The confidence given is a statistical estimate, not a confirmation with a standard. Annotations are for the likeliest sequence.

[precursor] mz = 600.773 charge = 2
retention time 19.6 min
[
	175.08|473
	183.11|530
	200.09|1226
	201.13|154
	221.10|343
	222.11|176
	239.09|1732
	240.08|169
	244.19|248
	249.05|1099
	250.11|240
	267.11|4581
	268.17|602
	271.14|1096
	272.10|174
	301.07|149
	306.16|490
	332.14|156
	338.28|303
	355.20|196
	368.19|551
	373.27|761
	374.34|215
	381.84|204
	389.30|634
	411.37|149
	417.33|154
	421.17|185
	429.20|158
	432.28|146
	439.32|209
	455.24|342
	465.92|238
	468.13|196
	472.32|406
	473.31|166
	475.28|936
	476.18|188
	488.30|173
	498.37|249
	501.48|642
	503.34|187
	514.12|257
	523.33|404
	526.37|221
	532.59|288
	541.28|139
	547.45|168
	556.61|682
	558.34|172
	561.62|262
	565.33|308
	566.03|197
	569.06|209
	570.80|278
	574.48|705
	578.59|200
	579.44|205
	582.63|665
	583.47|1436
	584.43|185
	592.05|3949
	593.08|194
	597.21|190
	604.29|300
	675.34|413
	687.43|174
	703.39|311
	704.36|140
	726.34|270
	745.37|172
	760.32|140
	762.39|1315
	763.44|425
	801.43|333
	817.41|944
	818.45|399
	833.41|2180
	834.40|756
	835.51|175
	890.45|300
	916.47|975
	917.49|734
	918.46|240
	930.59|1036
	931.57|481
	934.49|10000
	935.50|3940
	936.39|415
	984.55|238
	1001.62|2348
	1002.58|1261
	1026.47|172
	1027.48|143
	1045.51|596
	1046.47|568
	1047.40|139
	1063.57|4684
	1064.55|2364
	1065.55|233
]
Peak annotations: [(175.08, "y1"), (475.28, "y3"), (604.29, "y4"), (675.34, "y5"), (762.39, "y6"), (833.41, "y7"), (934.49, "y8"), (1063.57, "y9"), (267.11, "b2"), (368.19, "b3"), (439.32, "b4"), (526.37, "b5"), (726.34, "b7"), (916.47, "y8-H2O"), (1045.51, "y9-H2O"), (249.05, "b2-H2O"), (239.09, "a2"), (592.05, "prec-H2O++"), (476.18, "y3 isotope"), (763.44, "y6 isotope"), (834.40, "y7 isotope"), (935.50, "y8 isotope"), (1064.55, "y9 isotope")]
ID: HETASAEHYR, probability 0.99
Calculated monoisotopic mass: 1199.5319 Da
Explained intensity: 59%
Bonds covered: 8 of 9
Measured neutral mass: 1199.531 Da

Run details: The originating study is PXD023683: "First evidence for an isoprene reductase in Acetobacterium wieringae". The sample: organism: enrichment culture (Acetobacterium wieringae and Comamonas sp.); material: cells; medium: H2/bicarbonate minimal medium; treatment: no isoprene; time: 10 days. Digestion of the proteins employed trypsin. Setup: Orbitrap Fusion Lumos, HCD. Low-resolution MS/MS; allow 0.5 m/z on fragment masses.